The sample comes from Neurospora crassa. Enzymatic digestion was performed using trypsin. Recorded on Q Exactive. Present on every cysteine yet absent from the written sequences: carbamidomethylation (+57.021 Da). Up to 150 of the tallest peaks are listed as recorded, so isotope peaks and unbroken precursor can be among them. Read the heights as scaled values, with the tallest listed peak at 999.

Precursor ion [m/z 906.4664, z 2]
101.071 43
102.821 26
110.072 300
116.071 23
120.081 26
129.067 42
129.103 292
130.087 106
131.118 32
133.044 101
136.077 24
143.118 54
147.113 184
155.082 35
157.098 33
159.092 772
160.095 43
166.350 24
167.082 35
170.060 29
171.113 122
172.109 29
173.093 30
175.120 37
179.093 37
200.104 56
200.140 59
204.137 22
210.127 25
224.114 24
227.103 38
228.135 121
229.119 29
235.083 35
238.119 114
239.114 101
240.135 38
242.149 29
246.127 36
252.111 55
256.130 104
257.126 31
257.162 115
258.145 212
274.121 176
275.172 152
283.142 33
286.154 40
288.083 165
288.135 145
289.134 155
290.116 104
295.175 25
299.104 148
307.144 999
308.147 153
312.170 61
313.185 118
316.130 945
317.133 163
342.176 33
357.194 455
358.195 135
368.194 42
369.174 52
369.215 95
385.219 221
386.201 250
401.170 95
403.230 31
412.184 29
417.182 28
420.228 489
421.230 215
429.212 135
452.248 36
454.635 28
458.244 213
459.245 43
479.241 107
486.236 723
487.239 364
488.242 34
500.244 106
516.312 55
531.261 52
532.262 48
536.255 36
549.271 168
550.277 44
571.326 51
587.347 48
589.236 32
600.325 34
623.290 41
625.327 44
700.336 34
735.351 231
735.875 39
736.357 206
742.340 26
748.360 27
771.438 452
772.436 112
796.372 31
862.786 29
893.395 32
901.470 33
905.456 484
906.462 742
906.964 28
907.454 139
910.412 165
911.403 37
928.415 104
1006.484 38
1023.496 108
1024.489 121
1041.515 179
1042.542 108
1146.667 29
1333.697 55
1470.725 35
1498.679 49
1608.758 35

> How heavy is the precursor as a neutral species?
1810.918 Da, which is the difference m/z − 1.00728 multiplied by 2.

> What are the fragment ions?
147.113  y1 +K
275.172  y2 +Q
403.230  y3 +Q
516.312  y4 +I
587.347  y5 +A
771.438  y7 +PS
1333.697  y13
735.875  y14(2+) +H
228.135  b2 +NL
342.176  b3 +N
479.241  b4 +H
536.255  b5 +G
623.290  b6 +S
928.415  b9 +FGT
1041.515  b10 +I
129.103  y1-H2O
130.087  y1-NH3
257.162  y2-H2O
258.145  y2-NH3
385.219  y3-H2O
386.201  y3-NH3
210.127  b2-H2O
910.412  b9-H2O
911.403  b9-NH3
1023.496  b10-H2O
1024.489  b10-NH3
200.140  a2
238.119  int(PSA-H2O)
256.130  int(PSA)
313.185  int(AIQ)
369.215  int(GTIP)
625.327  int(PSAIQQ)
101.071  Imm-Q
110.072  Imm-H
120.081  Imm-F
772.436  y7+i

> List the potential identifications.
NLNHGSFGTIPSAIQQK (confidence 90%)